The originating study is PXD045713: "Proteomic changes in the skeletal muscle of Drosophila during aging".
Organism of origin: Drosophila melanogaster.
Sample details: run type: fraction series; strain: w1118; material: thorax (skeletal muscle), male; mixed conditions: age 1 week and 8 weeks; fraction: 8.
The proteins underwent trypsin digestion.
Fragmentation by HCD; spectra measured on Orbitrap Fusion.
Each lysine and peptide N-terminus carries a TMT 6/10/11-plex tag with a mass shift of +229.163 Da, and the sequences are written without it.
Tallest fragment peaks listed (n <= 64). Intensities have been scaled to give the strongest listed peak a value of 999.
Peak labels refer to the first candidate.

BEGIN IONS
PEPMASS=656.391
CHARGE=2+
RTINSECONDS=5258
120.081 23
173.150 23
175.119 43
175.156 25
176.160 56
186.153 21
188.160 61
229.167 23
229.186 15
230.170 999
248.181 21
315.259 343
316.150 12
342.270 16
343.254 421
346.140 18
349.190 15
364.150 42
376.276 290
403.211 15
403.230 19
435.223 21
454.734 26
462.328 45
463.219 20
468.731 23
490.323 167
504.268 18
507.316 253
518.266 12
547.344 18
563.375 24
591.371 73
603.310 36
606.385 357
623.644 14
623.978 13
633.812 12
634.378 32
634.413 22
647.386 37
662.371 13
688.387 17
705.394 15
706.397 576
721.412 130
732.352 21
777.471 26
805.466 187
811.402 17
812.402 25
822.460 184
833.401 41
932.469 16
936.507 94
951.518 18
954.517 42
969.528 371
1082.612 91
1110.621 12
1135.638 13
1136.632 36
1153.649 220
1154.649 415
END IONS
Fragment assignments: y1 +K = 376.276 | y2 +M = 507.316 | y3 +V = 606.385 | y4 +D = 721.412 | y5 +T = 822.460 | y6 +F = 969.528 | b1 +I = 343.254 | b2 +F = 490.323 | b3 +T = 591.371 | b4 +D = 706.397 | b5 +V = 805.466 | b6 +M = 936.507 | y6-H2O = 951.518 | b4-H2O = 688.387 | a1 = 315.259 | a2 = 462.328 | a3 = 563.375 | a5 = 777.471 | prec-H2O 2+ = 647.386 | internal TDV = 316.150 | internal FTD-H2O = 346.140 | internal FTD = 364.150 | internal FTDV = 463.219 | immonium F = 120.081 | whole tag = 230.170
Peptide: IFTDVMK - firm
Mods: only the fixed ones | Chemical formula: C55[13C]8H104N10[15N]2O15S | Calculated monoisotopic mass: 1310.7674 Da | Explained intensity: 75% | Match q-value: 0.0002 | Protein match: Tetratricopeptide repeat protein 19 homolog, mitochondrial (Ttc19, Q8SYD0) | Protein's organism: Drosophila melanogaster | Neutral mass: 1310.767 Da | Order not fixed by the main ion series: none